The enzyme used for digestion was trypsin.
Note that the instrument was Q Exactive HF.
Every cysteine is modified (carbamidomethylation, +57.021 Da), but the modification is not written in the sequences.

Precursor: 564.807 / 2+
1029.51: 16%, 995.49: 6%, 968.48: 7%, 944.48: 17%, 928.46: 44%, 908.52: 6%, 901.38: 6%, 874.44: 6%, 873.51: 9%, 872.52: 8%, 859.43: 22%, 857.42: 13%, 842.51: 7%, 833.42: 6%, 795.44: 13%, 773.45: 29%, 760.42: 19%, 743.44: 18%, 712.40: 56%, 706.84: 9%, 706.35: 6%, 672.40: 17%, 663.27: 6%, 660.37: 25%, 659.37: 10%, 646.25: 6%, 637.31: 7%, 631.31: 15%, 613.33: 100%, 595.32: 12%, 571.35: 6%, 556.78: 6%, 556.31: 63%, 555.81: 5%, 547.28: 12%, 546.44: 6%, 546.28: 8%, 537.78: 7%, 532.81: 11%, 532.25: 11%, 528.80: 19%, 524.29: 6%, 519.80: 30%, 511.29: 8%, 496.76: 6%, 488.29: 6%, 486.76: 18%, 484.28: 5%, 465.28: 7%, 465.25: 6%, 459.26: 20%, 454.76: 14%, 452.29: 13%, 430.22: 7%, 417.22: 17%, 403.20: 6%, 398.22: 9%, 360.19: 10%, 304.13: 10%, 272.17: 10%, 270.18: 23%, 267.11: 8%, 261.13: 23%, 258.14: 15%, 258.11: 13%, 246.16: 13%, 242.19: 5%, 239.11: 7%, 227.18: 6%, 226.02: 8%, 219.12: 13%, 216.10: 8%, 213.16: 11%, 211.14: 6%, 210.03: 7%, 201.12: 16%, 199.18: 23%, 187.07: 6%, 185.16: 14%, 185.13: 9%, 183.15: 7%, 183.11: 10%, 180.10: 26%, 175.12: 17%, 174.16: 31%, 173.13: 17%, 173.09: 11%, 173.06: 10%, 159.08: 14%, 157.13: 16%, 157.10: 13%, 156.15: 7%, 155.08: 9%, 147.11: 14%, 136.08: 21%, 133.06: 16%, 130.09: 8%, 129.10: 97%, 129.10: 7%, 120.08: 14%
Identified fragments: 129.10 is a2 | 130.09 is y1-NH3 | 147.11 is y1 | 157.10 is b2 | 216.10 is internal GTG | 242.19 is a3 | 270.18 is b3 | 304.13 is internal M(ox)VG | 360.19 is internal VLM(ox) | 398.22 is y9-CH4SO++ | 417.22 is b4 | 430.22 is y9++ | 452.29 is b5-CH4SO | 454.76 is y10-CH4SO++ | 459.26 is y5 | 486.76 is y10++ | 532.81 is p-CH4SO++ | 556.31 is y6 | 595.32 is y7-H2O | 613.33 is y7 | 712.40 is y8 | 795.44 is y9-CH4SO | 859.43 is y9 | 908.52 is y10-CH4SO
Best candidate: GVLM(ox)VGPPGTGK
Estimated confidence: confident
Modifications: oxidation on M4
Matched intensity: 38%
Bonds covered: 7 of 11